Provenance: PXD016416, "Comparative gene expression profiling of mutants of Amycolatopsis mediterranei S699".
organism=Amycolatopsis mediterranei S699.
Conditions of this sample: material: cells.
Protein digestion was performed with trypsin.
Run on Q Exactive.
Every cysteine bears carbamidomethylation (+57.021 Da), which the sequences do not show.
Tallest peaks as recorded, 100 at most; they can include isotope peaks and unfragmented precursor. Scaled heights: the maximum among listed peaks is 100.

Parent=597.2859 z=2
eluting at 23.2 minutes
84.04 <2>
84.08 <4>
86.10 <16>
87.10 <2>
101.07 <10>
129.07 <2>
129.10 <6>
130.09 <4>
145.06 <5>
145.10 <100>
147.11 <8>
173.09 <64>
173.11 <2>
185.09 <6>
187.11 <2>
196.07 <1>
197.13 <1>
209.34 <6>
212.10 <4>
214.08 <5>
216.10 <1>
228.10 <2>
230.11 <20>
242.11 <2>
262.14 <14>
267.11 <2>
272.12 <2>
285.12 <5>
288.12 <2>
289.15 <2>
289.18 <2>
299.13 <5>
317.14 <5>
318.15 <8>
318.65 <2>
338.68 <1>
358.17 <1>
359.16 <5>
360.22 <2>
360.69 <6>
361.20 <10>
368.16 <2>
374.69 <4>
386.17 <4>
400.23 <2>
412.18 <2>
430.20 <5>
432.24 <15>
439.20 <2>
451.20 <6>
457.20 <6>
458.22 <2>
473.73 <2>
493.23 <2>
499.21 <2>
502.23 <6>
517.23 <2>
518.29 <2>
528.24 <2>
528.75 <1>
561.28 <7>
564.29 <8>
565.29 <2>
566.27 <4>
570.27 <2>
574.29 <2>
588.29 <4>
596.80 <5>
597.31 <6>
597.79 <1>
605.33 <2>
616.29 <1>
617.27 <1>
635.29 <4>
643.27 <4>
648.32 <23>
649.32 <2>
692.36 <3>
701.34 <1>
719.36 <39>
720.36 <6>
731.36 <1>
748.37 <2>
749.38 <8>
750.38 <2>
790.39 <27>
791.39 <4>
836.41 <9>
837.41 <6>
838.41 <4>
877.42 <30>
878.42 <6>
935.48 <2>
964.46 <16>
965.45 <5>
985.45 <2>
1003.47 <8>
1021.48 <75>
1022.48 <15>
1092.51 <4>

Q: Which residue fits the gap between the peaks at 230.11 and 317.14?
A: A residue mass of 87.03, that of serine (S), matches the observed gap of 87.03.

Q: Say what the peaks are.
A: [(147.11, "y1"), (262.14, "y2"), (432.24, "y4"), (561.28, "y5"), (648.32, "y6"), (719.36, "y7"), (790.39, "y8"), (877.42, "y9"), (964.46, "y10"), (1021.48, "y11"), (1092.51, "y12"), (173.09, "b2"), (230.11, "b3"), (317.14, "b4"), (129.10, "y1-H2O"), (130.09, "y1-NH3"), (701.34, "y7-H2O"), (473.73, "y10-H2O 2+"), (1003.47, "y11-H2O"), (502.23, "y11-H2O 2+"), (212.10, "b3-H2O"), (299.13, "b4-H2O"), (386.17, "b5-H2O"), (457.20, "b6-H2O"), (528.24, "b7-H2O"), (145.10, "a2"), (289.15, "a4"), (101.07, "internal AG-CO"), (129.07, "internal AG"), (145.06, "internal GS"), (216.10, "internal AGS"), (288.12, "internal ASE"), (359.16, "internal AASE"), (84.04, "immonium E-H2O"), (84.08, "immonium K-NH3"), (649.32, "y6 isotope"), (720.36, "y7 isotope"), (791.39, "y8 isotope"), (878.42, "y9 isotope"), (1022.48, "y11 isotope")]

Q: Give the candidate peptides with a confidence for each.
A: TAGSSAASEAVDK - secure, 99%

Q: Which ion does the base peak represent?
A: The ion a2 gives the peak at m/z 145.10; it corresponds to the first 2 residues (TA), charge 1+, minus CO.

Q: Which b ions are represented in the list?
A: b2, b3 and b4.